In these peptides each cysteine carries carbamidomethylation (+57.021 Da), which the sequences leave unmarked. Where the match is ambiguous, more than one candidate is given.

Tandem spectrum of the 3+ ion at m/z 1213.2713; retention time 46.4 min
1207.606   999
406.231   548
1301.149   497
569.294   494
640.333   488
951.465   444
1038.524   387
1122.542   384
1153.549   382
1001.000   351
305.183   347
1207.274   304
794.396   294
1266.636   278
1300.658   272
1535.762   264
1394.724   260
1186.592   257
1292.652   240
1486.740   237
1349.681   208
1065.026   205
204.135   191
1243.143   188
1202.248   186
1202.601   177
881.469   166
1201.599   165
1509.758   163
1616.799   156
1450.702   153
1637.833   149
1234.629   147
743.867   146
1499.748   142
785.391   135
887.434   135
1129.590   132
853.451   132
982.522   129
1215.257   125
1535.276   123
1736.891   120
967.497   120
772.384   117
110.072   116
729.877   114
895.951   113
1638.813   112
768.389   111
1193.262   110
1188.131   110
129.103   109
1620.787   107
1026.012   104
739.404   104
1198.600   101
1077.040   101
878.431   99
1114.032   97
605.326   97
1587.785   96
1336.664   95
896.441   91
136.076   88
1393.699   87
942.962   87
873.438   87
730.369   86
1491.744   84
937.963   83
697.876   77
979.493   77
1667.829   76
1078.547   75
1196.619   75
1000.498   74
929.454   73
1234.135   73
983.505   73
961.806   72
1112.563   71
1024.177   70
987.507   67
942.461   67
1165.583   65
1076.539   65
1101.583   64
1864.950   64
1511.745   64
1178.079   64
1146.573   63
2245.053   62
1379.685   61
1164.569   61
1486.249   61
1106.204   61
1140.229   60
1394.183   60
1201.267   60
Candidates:
* RMGFLYLTFYGHTWQVQDKIDANNVAYTTGK (99%)
Chemical formula: C167H245N43O47S
Monoisotopic mass: 3636.7824 Da
Share of listed intensity explained: 77%
Bonds covered: 25 of 30
Protein: Gamma-butyrobetaine dioxygenase (BBOX1, O75936)
Residues: 168-198
Protein's organism: Homo sapiens
Order taken from the database: R1-L5, G30-K31
What each peak is: y2 +GK 204.135, y3 +T 305.183, y4 +T 406.231, y5 +Y 569.294, y6 +A 640.333, y7 +V 739.404, y8 +N 853.451, y9 +N 967.497, y10 +A 1038.524, y11 +D 1153.549, y12 +I 1266.636, y13 +K 1394.724, y13++ 697.876, y14 +D 1509.758, y15 +Q 1637.833, y16 +V 1736.891, y17 +Q 1864.950, y18++ +W 1026.012, y19++ +T 1076.539, b5 605.326, b6 +Y 768.389, b7 +L 881.469, b8 +T 982.522, b9 +F 1129.590, b10 +Y 1292.652, b11 +G 1349.681, b12 +H 1486.740, b12++ 743.867, b13 +T 1587.785, b13++ 794.396, b14++ +W 887.434, b15++ +Q 951.465, b16++ +V 1001.000, b17++ +Q 1065.026, b18++ +D 1122.542, b19++ +K 1186.592, b20++ +I 1243.143, b21++ +D 1300.658, b25++ 1499.748, b26++ +A 1535.276, b27++ +Y 1616.799, y1-H2O 129.103, y14-H2O 1491.744, y15-NH3 1620.787, y21-H2O++ 1164.569, y28-NH3++ 1638.813, b9-NH3 1112.563, b13-H2O++ 785.391, b14-H2O++ 878.431, b15-H2O++ 942.461, b15-NH3++ 942.962, b18-NH3++ 1114.032, b19-NH3++ 1178.079, b20-H2O++ 1234.135, b20-NH3++ 1234.629, prec-H2O+++ 1207.274, prec-NH3+++ 1207.606, imm. H 110.072, imm. Y 136.076, y19++ M+1 1077.040, b21++ M+1 1301.149

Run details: Sampled organism(s): Homo sapiens. Peptides were generated by digestion with trypsin. Ions fragmented via HCD.